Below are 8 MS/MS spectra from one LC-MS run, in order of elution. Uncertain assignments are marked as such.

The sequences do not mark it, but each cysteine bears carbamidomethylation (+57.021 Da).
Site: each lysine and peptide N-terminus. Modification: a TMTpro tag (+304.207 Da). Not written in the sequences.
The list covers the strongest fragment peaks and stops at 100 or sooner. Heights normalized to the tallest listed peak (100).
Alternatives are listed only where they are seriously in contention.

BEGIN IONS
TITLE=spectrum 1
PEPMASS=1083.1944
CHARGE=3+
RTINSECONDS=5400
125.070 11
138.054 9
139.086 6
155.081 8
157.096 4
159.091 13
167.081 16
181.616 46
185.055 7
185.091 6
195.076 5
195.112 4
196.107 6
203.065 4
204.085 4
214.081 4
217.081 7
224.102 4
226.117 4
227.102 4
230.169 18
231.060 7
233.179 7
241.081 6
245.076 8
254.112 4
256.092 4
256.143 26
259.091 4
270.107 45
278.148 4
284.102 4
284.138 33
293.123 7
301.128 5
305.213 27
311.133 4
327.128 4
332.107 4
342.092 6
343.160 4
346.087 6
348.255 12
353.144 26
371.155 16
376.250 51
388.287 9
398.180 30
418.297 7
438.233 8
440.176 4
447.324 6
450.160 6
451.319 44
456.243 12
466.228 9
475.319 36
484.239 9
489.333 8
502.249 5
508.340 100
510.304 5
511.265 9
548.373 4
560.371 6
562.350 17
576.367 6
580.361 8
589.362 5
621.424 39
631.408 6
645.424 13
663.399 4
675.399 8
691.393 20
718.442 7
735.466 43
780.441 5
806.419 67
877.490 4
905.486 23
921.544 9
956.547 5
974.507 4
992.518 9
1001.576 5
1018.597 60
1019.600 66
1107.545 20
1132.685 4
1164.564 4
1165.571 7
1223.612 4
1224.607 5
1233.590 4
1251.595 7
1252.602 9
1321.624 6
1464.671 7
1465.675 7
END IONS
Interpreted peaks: 451.319 = y1, 508.340 = y2, 621.424 = y3, 735.466 = y4, 921.544 = y5, 1018.597 = y6, 376.250 = b1, 475.319 = b2, 562.350 = b3, 691.393 = b4, 806.419 = b5, 905.486 = b6, 992.518 = b7, 1107.545 = b8, 1164.564 = b9, 718.442 = y4-NH3, 1001.576 = y6-NH3, 974.507 = b7-H2O, 1233.590 = b10-H3PO4, 1464.671 = b13-H3PO4, 348.255 = a1, 447.324 = a2, 663.399 = a4, 877.490 = a6, 155.081 = internal PG, 157.096 = internal SP-CO, 167.081 = internal SP-H2O, 185.055 = internal SN[Deamidated]-H2O, 185.091 = internal SP, 203.065 = internal SN[Deamidated], 217.081 = internal SE, 245.076 = internal ED, 256.143 = internal PW-CO, 270.107 = internal PGD, 284.138 = internal PW, 301.128 = internal WN, 332.107 = internal SED, 371.155 = internal PGDT, 398.180 = internal PWN, 484.239 = internal PGDTL, 511.265 = internal LPWN, 159.091 = imm(W), 305.213 = tag ion, 1019.600 = y6 13C, 1465.675 = b13-H3PO4 13C
Plausible peptides:
#1 AVSEDVSN[Deamidated]GS[Phospho]SGSPSPGDTLPWNLGK [0.90]
Chemical formula: C124[13C]14H218N31[15N]4O52P

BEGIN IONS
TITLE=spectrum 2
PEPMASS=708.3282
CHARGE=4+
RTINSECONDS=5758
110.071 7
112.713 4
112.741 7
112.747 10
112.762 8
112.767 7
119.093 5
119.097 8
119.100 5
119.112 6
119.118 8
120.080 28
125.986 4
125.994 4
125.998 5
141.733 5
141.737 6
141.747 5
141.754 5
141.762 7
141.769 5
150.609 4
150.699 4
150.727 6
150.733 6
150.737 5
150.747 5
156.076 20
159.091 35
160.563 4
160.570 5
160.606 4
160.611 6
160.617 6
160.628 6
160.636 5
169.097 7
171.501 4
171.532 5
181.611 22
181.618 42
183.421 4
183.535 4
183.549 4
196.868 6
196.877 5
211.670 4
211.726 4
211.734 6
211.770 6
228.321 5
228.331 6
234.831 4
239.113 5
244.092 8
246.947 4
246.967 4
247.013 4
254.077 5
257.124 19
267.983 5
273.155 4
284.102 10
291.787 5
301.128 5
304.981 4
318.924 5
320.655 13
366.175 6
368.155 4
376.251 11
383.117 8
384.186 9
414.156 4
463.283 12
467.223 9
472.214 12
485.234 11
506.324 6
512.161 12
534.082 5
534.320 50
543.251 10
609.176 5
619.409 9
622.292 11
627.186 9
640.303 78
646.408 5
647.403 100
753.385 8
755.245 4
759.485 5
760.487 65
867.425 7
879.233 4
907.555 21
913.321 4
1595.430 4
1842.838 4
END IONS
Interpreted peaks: 156.076 = y1, 257.124 = y2, 472.214 = y4, 543.251 = y5, 640.303 = y6, 320.655 = y6²⁺, 753.385 = y7, 867.425 = y8, 376.251 = b1, 463.283 = b2, 534.320 = b3, 647.403 = b4, 760.487 = b5, 907.555 = b6, 239.113 = y2-H2O, 368.155 = y3-NH3, 622.292 = y6-H2O, 506.324 = a3, 619.409 = a4, 169.097 = internal PA, 244.092 = internal DQ, 301.128 = internal WN, 384.186 = internal PASQ, 485.234 = internal PASQT, 110.071 = imm(H), 120.080 = imm(F), 159.091 = imm(W)
Plausible peptides:
#1 ASALLFSS[Phospho]DEEDQWNIPASQTH [0.50]
#2 ASALLFS[Phospho]SDEEDQWNIPASQTH [0.45]
The doubt is over which residue is modified.

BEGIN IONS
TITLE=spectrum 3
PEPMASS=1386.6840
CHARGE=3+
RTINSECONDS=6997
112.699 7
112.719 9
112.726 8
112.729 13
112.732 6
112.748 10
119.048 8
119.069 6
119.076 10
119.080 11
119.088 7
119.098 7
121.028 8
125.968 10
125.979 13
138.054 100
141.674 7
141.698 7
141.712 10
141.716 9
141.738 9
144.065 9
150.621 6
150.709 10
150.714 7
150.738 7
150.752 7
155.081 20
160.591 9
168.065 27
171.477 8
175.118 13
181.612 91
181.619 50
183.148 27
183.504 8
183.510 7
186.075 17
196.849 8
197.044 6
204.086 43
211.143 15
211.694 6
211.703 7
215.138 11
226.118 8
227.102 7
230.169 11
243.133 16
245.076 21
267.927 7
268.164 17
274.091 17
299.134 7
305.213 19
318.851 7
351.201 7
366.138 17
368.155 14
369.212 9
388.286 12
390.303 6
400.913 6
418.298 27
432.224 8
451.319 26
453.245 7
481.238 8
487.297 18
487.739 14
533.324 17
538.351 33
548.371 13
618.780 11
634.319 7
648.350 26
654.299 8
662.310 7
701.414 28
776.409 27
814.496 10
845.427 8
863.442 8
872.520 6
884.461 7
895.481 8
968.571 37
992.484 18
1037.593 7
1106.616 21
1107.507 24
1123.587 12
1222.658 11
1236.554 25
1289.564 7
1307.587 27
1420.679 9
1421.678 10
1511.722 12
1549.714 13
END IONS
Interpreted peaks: 451.319 = y1, 538.351 = y2, 701.414 = y3, 814.496 = y4, 968.571 = y6, 418.298 = b1, 533.324 = b2, 648.350 = b3, 776.409 = b4, 863.442 = b5, 992.484 = b6, 1107.507 = b7, 1236.554 = b8, 1307.587 = b9, 1420.679 = b10, 1549.714 = b11, 1037.593 = y7-H3PO4, 845.427 = b5-H2O, 390.303 = a1, 268.164 = internal GPL, 299.134 = internal PGSG, 369.212 = internal ITPG, 305.213 = tag ion, 1421.678 = b10 13C
Plausible peptides:
#1 LDDQSEDEALELEGPLITPGSGSIYSS[Phospho]PGLYSK selected as M+2 [0.90]
Chemical formula: C167[13C]14H286N37[15N]4O67P
From protein: Fermitin family homolog 2 (FERMT2, Q96AC1)

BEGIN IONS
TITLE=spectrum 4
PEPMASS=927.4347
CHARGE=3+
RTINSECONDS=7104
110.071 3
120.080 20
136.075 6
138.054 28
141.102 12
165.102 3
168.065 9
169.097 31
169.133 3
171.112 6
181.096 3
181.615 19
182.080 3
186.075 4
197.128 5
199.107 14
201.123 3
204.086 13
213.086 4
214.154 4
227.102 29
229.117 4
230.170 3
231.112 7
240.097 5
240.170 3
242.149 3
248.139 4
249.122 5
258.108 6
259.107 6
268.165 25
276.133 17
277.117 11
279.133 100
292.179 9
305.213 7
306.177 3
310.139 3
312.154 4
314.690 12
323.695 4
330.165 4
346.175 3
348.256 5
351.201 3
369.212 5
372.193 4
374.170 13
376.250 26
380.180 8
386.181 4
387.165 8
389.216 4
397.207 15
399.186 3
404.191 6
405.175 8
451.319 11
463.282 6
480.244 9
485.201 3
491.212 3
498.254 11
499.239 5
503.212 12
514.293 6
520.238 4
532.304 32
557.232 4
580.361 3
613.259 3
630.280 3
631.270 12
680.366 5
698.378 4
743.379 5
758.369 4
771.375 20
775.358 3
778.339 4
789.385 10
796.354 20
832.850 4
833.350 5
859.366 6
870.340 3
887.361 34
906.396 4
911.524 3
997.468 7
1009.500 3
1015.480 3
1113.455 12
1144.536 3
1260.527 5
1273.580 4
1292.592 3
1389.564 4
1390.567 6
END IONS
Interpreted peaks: 182.080 = y1, 279.133 = y2, 380.180 = y3, 376.250 = b1, 463.282 = b2, 630.280 = b3, 887.361 = b5, 1113.455 = b7, 1260.527 = b8, 1389.564 = b9, 491.212 = y4-H2O, 758.369 = y7-H2O, 532.304 = b3-H3PO4, 789.385 = b5-H3PO4, 1015.480 = b7-H3PO4, 348.256 = a1, 859.366 = a5, 268.165 = internal VPA, 312.154 = internal VET-H2O, 330.165 = internal VET, 374.170 = internal PEF, 387.165 = internal FEQ-H2O, 389.216 = internal FQI, 397.207 = internal PAVE, 404.191 = internal QFQ, 405.175 = internal FEQ, 498.254 = internal PAVET, 503.212 = internal PEFE, 631.270 = internal PEFEQ, 778.339 = internal PEFEQF, 120.080 = imm(F), 136.075 = imm(Y), 305.213 = tag ion, 1390.567 = b9 13C
Plausible peptides:
#1 ASS[Phospho]PCPEFEQFQIVPAVETPY [0.99]
Chemical formula: C117[13C]7H184N25[15N]2O41PS
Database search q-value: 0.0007
From protein: Kinesin-like protein KIF1B (KIF1B, O60333)
Peptide ends: one end was not made by the enzyme

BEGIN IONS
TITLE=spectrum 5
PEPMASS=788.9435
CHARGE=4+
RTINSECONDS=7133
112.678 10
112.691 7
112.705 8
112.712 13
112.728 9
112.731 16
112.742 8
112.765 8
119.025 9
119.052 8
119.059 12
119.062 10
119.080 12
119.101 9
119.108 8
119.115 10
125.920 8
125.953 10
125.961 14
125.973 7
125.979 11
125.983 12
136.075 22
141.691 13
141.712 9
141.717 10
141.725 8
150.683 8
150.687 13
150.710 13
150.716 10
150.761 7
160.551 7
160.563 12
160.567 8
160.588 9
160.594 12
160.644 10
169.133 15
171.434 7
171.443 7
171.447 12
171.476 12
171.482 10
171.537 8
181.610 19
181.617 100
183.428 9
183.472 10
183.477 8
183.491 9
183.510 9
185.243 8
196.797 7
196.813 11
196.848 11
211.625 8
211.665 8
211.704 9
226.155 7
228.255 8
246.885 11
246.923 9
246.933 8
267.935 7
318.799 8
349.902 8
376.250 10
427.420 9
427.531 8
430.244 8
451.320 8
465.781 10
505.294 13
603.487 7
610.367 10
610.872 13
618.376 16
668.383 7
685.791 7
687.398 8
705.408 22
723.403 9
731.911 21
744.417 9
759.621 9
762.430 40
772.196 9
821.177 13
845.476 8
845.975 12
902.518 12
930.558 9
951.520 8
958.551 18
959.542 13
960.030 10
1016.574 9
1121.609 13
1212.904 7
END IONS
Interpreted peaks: 451.320 = y1, 610.367 = y7²⁺, 731.911 = y9²⁺, 845.476 = y11²⁺, 959.542 = y13²⁺, 376.250 = b1, 505.294 = b2, 618.376 = b3, 705.408 = b4, 762.430 = b5, 958.551 = b7, 1121.609 = b8, 723.403 = y9-NH3²⁺, 687.398 = b4-H2O, 744.417 = b5-H2O, 930.558 = a7, 136.075 = imm(Y), 610.872 = y7²⁺ 13C, 845.975 = y11²⁺ 13C
Plausible peptides:
#1 AELSGPVYLDLNLQDIQEEIRK selected as M+1 [0.95]
Chemical formula: C128[13C]14H233N31[15N]4O44
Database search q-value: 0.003
From protein: Nesprin-1 (SYNE1, Q8NF91)

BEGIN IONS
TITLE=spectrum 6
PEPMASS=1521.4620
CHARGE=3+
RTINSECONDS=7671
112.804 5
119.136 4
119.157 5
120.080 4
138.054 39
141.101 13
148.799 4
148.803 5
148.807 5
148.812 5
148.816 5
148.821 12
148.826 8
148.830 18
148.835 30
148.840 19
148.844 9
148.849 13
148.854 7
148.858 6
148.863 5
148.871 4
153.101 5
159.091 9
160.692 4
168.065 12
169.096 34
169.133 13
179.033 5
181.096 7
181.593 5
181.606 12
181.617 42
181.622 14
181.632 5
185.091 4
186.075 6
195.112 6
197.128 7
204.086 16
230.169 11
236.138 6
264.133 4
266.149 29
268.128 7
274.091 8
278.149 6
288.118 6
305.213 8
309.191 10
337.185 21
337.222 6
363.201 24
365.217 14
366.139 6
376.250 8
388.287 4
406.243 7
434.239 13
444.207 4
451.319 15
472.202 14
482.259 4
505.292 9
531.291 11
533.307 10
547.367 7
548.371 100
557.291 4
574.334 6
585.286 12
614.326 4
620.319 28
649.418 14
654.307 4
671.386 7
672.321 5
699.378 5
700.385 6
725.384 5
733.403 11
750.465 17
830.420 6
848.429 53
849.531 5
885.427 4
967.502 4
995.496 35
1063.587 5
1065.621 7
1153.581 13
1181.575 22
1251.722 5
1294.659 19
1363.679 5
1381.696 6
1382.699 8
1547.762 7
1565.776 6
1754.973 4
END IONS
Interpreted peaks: 451.319 = y1, 548.371 = y2, 649.418 = y3, 750.465 = y4, 849.531 = y5, 376.250 = b1, 505.292 = b2, 620.319 = b3, 733.403 = b4, 848.429 = b5, 995.496 = b6, 1181.575 = b7, 1294.659 = b8, 1381.696 = b9, 830.420 = b5-H2O, 1363.679 = b9-H2O, 1565.776 = b11-H2O, 967.502 = a6, 1153.581 = a7, 266.149 = internal PPA, 288.118 = internal TGE, 337.185 = internal PAPA, 363.201 = internal PPPA, 365.217 = internal PAPV, 434.239 = internal PPAPA, 472.202 = internal PSTGE, 482.259 = internal PVPST, 531.291 = internal PPPAPA, 533.307 = internal PAPAPV, 585.286 = internal PSTGEL, 120.080 = imm(F), 159.091 = imm(W), 305.213 = tag ion, 1382.699 = b9 13C
Plausible peptides:
#1 AEDLDFWLSTTPPPAPAPAPAPVPSTGELSVNT[Phospho]VTTPK selected as M+2 [0.40]
#2 AEDLDFWLSTTPPPAPAPAPAPVPSTGELS[Phospho]VNTVTTPK selected as M+2 [0.35]
#3 AEDLDFWLSTTPPPAPAPAPAPVPS[Phospho]TGELSVNTVTTPK selected as M+2 [0.05]
#4 another sequence or form [0.20]
The doubt is over which residue is modified.

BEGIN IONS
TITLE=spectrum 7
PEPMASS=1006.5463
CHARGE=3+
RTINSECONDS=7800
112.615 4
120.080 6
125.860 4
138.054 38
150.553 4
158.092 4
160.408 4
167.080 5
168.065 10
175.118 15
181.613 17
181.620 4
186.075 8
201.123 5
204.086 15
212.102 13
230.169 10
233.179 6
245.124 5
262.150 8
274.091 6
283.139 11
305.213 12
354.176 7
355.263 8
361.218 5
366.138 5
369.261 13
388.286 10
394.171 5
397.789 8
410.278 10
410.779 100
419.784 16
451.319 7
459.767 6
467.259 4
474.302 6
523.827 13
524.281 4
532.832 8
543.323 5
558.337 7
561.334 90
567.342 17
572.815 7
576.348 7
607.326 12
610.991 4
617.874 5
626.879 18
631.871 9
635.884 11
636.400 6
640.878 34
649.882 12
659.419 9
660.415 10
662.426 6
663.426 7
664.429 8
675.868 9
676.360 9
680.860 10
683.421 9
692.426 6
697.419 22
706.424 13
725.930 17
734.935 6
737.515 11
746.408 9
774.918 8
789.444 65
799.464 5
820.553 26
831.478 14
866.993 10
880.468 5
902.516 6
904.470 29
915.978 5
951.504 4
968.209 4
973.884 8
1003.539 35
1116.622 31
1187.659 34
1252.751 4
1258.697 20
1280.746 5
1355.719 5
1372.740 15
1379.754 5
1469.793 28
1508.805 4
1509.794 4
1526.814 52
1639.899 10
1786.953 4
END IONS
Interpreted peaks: 175.118 = y1, 262.150 = y2, 361.218 = y3, 474.302 = y4, 561.334 = y5, 676.360 = y6, 789.444 = y7, 904.470 = y8, 1003.539 = y9, 1116.622 = y10, 1187.659 = y11, 1258.697 = y12, 1372.740 = y13, 1469.793 = y14, 1526.814 = y15, 1639.899 = y16, 1786.953 = y17, 737.515 = b1, 369.261 = b1²⁺, 459.767 = b2²⁺, 572.815 = b4²⁺, 746.408 = b7²⁺, 774.918 = b8²⁺, 880.468 = b10²⁺, 915.978 = b11²⁺, 951.504 = b12²⁺, 158.092 = y1-NH3, 245.124 = y2-NH3, 543.323 = y5-H2O, 1355.719 = y13-NH3, 1508.805 = y15-H2O, 1509.794 = y15-NH3, 820.553 = b2-H3PO4, 410.779 = b2-H3PO4²⁺, 523.827 = b4-H3PO4²⁺, 567.342 = b5-H3PO4²⁺, 607.326 = b5-H2O²⁺, 1280.746 = b6-H3PO4, 640.878 = b6-H3PO4²⁺, 680.860 = b6-H2O²⁺, 697.419 = b7-H3PO4²⁺, 725.930 = b8-H3PO4²⁺, 831.478 = b10-H3PO4²⁺, 866.993 = b11-H3PO4²⁺, 902.516 = b12-H3PO4²⁺, 973.884 = parent-H3PO4³⁺, 201.123 = internal SL, 212.102 = internal PN, 283.139 = internal PNA, 354.176 = internal PNAA, 467.259 = internal PNAAL, 120.080 = imm(F), 305.213 = tag ion
Plausible peptides:
#1 KT[Phospho]PESFLGPNAALVDLDSLVSR [0.99]
Chemical formula: C119[13C]14H220N29[15N]4O43P
From protein: Epsin-1 (EPN1, Q9Y6I3)

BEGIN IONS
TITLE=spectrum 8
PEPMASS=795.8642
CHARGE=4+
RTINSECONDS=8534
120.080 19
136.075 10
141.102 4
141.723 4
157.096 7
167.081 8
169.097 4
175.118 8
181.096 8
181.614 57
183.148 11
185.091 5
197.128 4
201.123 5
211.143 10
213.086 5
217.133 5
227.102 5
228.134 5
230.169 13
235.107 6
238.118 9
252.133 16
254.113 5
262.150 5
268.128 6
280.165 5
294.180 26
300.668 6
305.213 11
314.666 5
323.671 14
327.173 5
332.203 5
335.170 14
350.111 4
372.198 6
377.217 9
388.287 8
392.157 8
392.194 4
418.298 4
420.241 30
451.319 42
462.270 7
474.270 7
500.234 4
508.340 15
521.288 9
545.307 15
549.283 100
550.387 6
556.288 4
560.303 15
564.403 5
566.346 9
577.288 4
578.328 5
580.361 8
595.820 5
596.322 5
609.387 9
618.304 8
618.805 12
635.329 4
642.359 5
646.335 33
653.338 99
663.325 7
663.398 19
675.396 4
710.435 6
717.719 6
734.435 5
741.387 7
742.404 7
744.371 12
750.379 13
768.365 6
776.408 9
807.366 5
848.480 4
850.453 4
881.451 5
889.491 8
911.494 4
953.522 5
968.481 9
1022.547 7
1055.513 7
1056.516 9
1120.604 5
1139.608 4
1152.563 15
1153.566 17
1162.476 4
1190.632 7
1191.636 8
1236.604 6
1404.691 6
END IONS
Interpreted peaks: 175.118 = y1, 262.150 = y2, 556.288 = y4, 653.338 = y5, 327.173 = y5²⁺, 768.365 = y6, 881.451 = y7, 968.481 = y8, 1055.513 = y9, 1152.563 = y10, 420.241 = b1, 549.283 = b2, 646.335 = b3, 953.522 = b6, 392.194 = y3-NH3, 635.329 = y5-H2O, 618.304 = y11-H3PO4²⁺, 1162.476 = y20-NH3²⁺, 1022.547 = b7-H3PO4, 1190.632 = b9-H3PO4, 521.288 = a2, 350.111 = internal T[Phospho]PA, 392.157 = internal PLT[Phospho], 500.234 = internal PSSLD, 120.080 = imm(F), 305.213 = tag ion, 618.805 = y11-H3PO4²⁺ 13C, 1056.516 = y9 13C, 1153.566 = y10 13C, 1191.636 = b9-H3PO4 13C
Plausible peptides:
#1 DEPPPLS[Phospho]PAPLT[Phospho]PAT[Phospho]PSSLDPFFSR [0.98]
Chemical formula: C129[13C]7H210N29[15N]2O50P3
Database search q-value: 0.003
From protein: E3 ubiquitin-protein ligase HUWE1 (HUWE1, Q7Z6Z7)

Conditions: Origin (species): Homo sapiens. Conditions of this sample: strain: RPE1; material: cells; tmt mix: wild type and Cdh1 mutant, barasertib and untreated. Protease: trypsin. Spectra were recorded on Orbitrap Eclipse using HCD fragmentation.